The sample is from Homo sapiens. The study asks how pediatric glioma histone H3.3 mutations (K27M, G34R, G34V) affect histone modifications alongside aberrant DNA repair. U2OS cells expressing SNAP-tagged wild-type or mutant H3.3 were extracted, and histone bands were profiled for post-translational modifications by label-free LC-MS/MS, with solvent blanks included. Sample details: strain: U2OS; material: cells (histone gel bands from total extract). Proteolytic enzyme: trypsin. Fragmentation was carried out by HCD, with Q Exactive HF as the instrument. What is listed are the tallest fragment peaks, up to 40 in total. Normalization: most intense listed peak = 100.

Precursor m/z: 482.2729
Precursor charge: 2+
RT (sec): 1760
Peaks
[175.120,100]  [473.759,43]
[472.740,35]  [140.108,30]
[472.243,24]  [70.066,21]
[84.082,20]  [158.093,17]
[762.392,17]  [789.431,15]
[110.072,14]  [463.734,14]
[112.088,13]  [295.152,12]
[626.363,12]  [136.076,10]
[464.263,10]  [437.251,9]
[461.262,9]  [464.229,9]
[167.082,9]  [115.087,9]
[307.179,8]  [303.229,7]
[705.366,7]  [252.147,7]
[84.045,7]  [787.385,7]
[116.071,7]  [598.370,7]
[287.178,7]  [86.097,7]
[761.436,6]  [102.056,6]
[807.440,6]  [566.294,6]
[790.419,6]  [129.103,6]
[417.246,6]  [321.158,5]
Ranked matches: {"RLQEVYR": "99%"}
PTMs: none
Formula: C42H70N14O12
Precursor error: +1.5 ppm
Protein: Coiled-coil domain-containing protein 187 (CCDC187, A0A096LP49)
Location: 671-677
Taxon: Homo sapiens
Annotation: 84.045 E-H2O immonium, 86.097 L/I immonium, 102.056 E immonium, 112.088 R-NH3 immonium, 136.076 Y immonium, 158.093 y1-NH3, 175.120 y1, 321.158 y2-NH3, 437.251 y3, 473.759 precursor-NH3++, 566.294 y4, 598.370 a5, 626.363 b5, 761.436 a6, 789.431 b6, 790.419 y6-NH3, 807.440 y6